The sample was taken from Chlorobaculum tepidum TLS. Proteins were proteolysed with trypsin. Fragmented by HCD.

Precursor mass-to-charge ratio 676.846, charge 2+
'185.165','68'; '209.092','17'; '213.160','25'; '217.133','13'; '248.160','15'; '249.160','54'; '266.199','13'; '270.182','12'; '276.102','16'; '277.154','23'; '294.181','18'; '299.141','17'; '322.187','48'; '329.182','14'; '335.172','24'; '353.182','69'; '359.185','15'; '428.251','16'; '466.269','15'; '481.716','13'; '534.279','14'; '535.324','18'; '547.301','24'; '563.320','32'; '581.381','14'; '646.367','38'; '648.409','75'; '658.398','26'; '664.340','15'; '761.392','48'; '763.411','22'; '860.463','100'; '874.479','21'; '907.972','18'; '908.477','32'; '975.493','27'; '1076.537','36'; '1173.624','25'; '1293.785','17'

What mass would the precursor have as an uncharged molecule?
The calculation (m/z − 1.00728) × 2 returns 1351.677 Da.

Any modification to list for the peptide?
Nope.

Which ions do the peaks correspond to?
m/z 322.187: y2+
m/z 664.340: y6+
m/z 763.411: y7+
m/z 860.463: y8+
m/z 975.493: y9+
m/z 1076.537: y10+
m/z 277.154: b2+
m/z 249.160: a2+

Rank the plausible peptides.
YLTDPVGAVDFR, probability 99%

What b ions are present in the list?
b2.

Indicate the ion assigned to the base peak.
The peak at m/z 860.463 belongs to y8+, i.e. the last 8 residues (PVGAVDFR), charge 1+.